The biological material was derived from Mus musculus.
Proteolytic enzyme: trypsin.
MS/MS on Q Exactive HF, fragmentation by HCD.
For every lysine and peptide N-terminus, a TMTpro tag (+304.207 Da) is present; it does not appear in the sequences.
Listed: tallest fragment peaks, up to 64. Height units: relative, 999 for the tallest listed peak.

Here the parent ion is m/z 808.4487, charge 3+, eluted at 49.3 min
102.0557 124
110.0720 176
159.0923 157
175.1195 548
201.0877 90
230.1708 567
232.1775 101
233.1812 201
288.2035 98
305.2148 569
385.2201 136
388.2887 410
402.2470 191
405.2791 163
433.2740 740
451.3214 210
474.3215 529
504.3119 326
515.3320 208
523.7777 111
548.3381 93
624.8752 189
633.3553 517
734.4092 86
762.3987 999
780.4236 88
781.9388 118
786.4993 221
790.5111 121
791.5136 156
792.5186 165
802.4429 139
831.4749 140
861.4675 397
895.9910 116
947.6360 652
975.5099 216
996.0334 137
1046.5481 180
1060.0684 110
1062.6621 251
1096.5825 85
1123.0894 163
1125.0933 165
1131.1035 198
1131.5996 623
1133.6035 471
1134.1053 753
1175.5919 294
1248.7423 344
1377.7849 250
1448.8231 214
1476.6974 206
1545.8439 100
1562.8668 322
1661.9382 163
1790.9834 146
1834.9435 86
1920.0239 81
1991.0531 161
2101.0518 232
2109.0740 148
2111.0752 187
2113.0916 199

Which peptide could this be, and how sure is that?
QAEEVNAEWDKLNLR
Match probability: 0.99

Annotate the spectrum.
b4 (762.3987) | b1 (433.2740) | y5 (947.6360) | cleaved tag (305.2148) | y1 (175.1195) | y5++ (474.3215) | b3 (633.3553) | b5 (861.4675) | y7 (1248.7423) | b2 (504.3119) | y10 (1562.8668) | b8 (1175.5919) | y6 (1062.6621) | y8 (1377.7849) | b6 (975.5099) | y9 (1448.8231) | y4 (515.3320) | b10 (1476.6974) | y3 (402.2470) | y7++ (624.8752) | b7 (1046.5481) | y11 (1661.9382) | a1 (405.2791) | y14 (1991.0531) | W immonium (159.0923) | y12 (1790.9834) | y11++ (831.4749) | precursor-H2O+++ (802.4429) | y14++ (996.0334) | y3-NH3 (385.2201) | E immonium (102.0557) | y10++ (781.9388) | y12++ (895.9910) | y10-NH3 (1545.8439) | y2 (288.2035) | int DK (548.3381) | int AE (201.0877) | y13 (1920.0239)